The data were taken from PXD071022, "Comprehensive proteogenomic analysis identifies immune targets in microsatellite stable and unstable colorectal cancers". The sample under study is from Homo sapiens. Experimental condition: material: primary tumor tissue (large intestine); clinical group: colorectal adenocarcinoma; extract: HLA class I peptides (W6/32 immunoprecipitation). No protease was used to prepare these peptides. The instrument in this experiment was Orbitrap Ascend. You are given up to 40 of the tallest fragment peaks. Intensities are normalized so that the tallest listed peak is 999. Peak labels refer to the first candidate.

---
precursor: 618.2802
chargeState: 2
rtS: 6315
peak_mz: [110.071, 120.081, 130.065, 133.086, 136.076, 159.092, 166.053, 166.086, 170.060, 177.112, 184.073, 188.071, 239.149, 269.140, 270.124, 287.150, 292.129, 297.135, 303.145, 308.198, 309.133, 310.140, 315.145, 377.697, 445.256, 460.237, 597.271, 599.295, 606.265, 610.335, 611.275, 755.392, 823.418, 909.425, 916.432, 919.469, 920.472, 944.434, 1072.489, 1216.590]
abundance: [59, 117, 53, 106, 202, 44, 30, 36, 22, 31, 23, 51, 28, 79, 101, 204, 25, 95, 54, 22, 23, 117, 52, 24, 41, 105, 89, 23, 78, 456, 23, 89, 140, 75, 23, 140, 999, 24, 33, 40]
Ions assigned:
m/z 292.13: y(2) +SW
m/z 599.30: y(5) +HGL
m/z 909.43: y(7) +FY
m/z 1072.49: y(8) +Y
m/z 944.43: b(7)
m/z 916.43: a(7)
m/z 110.07: imm H
m/z 120.08: imm F
m/z 136.08: imm Y
m/z 159.09: imm W
Sequence: YYFYHGLSW
Conf.: firm, 99%
Other possibilities: none in contention
Elemental formula: C64H74N12O14; Error: +0.9 ppm; Species: Homo sapiens; Stretches of unproven order: F3-Y4, H5-L7, S8-W9